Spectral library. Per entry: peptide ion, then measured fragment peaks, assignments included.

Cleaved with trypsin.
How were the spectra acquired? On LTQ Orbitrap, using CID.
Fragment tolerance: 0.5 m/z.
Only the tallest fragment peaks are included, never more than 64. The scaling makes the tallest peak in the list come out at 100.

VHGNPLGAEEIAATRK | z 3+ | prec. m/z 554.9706
220.19 3% b2-NH3
237.13 11% b2
238.17 1%
276.33 1%
294.22 1%
330.28 1%
404.42 1%
408.39 1%
418.41 1%
475.36 5% y4
476.32 1% y4 13C
503.04 3% b10++
516.38 1%
522.24 37% y15+++
523.44 2%
525.79 3%
537.52 1%
543.54 61%
544.19 2%
545.45 2%
546.48 7% y5
595.00 1%
618.42 1%
619.58 1%
628.61 12% y12++
659.50 3% y6
672.29 1%
675.55 1%
685.73 8% y13++
705.24 3%
714.16 100% y14++
715.15 2%
717.79 1%
746.51 1% b8
759.19 4% b15++
768.31 3%
782.55 1%
788.62 2%
917.55 1% y8
1004.60 3% b10
1045.61 1% y10
Estimated confidence: 0.99

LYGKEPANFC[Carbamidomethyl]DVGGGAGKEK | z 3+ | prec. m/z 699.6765
249.18 8% a2
277.22 3% b2
297.27 4%
401.80 7% y9++
402.53 4%
461.41 4% y4
518.31 4%
539.48 6% y11++
573.29 7% b5-H2O
578.31 4%
589.36 4% y6
591.34 17% b5
592.45 5% b5 13C
607.99 27% y18+++ or b18+++
612.97 7% y12++
613.62 4%
622.92 4%
646.51 10% y7
647.58 4% y7 13C
648.70 8% b11++
656.39 4%
662.39 24% y19+++
669.82 6% y13++
672.40 3%
675.50 4%
677.93 4%
682.42 6%
684.12 7%
685.38 5% y8-H2O
687.61 4%
688.37 30% b6
689.47 5% b6 13C
690.41 7%
691.27 4%
744.84 4%
745.66 5%
753.87 38% y15++
754.63 40% b14++
789.58 4%
802.49 11% y9
803.60 3% y9 13C
809.73 35%
810.62 5%
818.43 16% y16++
819.17 15% b16++
847.08 4%
873.55 5%
882.83 8%
888.56 5%
901.87 6%
902.48 11%
903.22 8%
911.29 100% y18++ or b18++
912.08 19%
917.50 14% y10
918.55 6% y10 13C
967.29 5%
976.17 5% b19++
992.55 7%
993.24 8%
1019.44 6%
1020.51 6%
1077.53 6% y11
1295.57 4% b11
Estimated confidence: 0.99

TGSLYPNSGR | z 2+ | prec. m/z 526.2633
212.08 1%
228.06 2% b3-H2O
246.13 2%
261.28 1%
308.47 1%
313.25 1%
331.12 1%
340.60 1%
341.30 4% b4-H2O
346.26 2%
347.22 2%
359.24 3% b4
364.22 1%
433.50 1%
438.92 100%
447.26 3% y8++
459.14 2%
476.07 2%
477.22 2%
486.24 6%
494.21 4%
495.25 2%
496.38 1%
504.27 28% b5-H2O
505.28 3%
508.28 3%
508.96 1%
512.65 1%
513.44 3% y5-NH3
514.13 1%
517.20 45% p-H2O++
517.89 6%
519.73 1%
530.42 6% y5
531.38 2% y5 13C
616.40 5%
617.52 2%
693.39 27% y6
694.33 4% y6 13C
806.46 4% y7
876.51 5% y8-NH3
877.64 2% y8-NH3 13C
893.51 2%
Estimated confidence: 0.99